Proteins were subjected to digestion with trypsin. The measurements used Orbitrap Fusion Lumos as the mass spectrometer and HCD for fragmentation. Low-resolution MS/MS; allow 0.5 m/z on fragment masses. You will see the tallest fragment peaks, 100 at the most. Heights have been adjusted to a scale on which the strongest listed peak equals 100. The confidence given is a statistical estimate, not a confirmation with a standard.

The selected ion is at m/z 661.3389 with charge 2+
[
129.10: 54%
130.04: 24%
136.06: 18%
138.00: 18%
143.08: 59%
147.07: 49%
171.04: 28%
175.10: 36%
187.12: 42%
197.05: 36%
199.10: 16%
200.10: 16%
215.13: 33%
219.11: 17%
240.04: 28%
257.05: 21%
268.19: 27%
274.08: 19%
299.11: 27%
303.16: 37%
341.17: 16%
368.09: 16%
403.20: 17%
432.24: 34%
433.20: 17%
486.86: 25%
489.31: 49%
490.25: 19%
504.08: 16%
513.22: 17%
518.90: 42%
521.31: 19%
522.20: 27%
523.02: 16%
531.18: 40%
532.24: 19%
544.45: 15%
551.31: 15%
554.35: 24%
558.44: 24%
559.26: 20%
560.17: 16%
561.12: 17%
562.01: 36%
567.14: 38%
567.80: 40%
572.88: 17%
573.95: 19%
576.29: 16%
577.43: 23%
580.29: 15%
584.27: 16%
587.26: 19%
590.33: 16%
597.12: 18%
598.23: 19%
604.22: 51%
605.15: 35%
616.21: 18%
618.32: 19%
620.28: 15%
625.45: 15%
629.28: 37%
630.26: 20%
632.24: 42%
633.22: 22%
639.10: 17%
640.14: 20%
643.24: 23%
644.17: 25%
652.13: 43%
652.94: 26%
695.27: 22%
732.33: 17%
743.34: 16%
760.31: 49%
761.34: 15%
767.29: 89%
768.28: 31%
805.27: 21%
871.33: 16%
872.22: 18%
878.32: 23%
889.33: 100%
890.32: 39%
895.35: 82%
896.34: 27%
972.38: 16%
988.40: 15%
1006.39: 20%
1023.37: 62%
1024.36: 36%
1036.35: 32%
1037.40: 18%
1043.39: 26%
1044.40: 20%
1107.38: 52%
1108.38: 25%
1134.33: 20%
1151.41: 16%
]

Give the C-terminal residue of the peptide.
K (lysine).

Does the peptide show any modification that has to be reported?
Yes, the peptide has oxidation on M4.

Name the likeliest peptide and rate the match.
LTAM(ox)EQTVEGVK
Chance of being right: 0.99
Also possible: none close

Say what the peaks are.
y8 = 889.33, y10 = 1107.38, y1 = 147.07, y7 = 760.31, p-H2O++ = 652.13, a2 = 187.12, y6 = 632.24, y9++ = 518.90, y5 = 531.18, y3 = 303.16, b5 = 562.01, b2-H2O = 197.05, y4 = 432.24, b2 = 215.13, y9 = 1036.35, y10 M+1 = 1108.38, y10++ = 554.35, y6 M+1 = 633.22, y9 M+1 = 1037.40, y5-H2O = 513.22, y8-H2O = 871.33, y7 M+1 = 761.34

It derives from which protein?
Aminopeptidase (A0A913XCV6), residues 932 to 943 (shared; other genes: 1).

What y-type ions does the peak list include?
y1, y3, y4, y5, y6, y7, y8, y9 and y10.

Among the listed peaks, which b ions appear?
b2 and b5.

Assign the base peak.
The ion at m/z 889.33 is y8, corresponding to the last 8 residues (EQTVEGVK), charge 1+.